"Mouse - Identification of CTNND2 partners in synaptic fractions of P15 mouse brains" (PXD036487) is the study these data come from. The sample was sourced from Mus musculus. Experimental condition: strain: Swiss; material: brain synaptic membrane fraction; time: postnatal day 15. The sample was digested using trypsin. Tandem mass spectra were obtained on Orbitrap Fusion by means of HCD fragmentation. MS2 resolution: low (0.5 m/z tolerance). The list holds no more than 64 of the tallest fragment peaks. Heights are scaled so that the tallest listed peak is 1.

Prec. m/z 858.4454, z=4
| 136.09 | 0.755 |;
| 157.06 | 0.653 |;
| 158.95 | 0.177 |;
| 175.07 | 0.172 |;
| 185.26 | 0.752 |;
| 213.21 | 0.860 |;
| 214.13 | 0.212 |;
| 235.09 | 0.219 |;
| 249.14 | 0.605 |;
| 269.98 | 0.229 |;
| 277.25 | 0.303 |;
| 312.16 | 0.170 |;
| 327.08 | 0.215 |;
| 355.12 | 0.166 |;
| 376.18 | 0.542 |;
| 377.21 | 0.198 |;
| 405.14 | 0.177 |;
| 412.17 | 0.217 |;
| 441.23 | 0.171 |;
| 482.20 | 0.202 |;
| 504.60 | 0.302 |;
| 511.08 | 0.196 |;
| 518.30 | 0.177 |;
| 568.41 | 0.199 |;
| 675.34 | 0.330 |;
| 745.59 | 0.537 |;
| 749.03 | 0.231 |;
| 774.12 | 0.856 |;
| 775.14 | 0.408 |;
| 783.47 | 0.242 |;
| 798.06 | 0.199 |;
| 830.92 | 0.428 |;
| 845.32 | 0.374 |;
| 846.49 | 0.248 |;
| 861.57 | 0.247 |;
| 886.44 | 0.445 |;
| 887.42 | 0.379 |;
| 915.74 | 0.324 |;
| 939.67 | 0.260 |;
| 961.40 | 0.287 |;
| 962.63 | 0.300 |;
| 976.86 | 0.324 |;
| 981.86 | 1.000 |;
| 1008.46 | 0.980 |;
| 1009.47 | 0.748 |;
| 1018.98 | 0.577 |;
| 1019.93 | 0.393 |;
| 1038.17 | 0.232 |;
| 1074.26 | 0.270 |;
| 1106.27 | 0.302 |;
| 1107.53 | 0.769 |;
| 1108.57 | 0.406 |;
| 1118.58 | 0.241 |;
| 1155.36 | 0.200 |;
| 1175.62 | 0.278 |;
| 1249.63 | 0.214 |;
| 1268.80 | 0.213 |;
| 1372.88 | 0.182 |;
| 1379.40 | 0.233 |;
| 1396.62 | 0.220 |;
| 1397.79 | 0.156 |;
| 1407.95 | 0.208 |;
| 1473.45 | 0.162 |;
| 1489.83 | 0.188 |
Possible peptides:
#1 VLYLGAASGTTVSHVSDIIGPDGLVYAVEFSHR, probability 0.99
Modified residues: none
Molecular formula: C155H240N40O48
Monoisotopic mass: 3429.7569 Da
Mass error: -1.3 ppm
Matched intensity: 51%
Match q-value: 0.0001
Protein match: RNA 2'-O-methyltransferase FBLL1 (Fbll1, Q80WS3)
Protein positions: 157-189
Organism: Mus musculus
Measured neutral mass: 3429.752 Da
Order taken from the database: V1-L2, G5-A6, A7-T10, T11-G20, P21-L24, A27-V28, E29-S31
What each peak is:
* 981.86 = y29+++
* 1008.46 = y8
* 213.21 = b2
* 774.12 = y6 or y14++
* 1107.53 = y9
* 136.09 = immonium Y
* 185.26 = a2
* 1009.47 = y8 13C
* 376.18 = b3
* 745.59 = y13++
* 886.44 = b18++ or y25+++
* 1108.57 = y9 13C
* 845.32 = y7
* 675.34 = y5
* 1106.27 = y20++ or b23++
* 962.63 = b20-H2O++ or y28+++
* 846.49 = y7 13C
* 1249.63 = y23++
* 1407.95 = y27++
* 377.21 = b3 13C
* 1489.83 = y13
* 175.07 = y1
* 312.16 = y2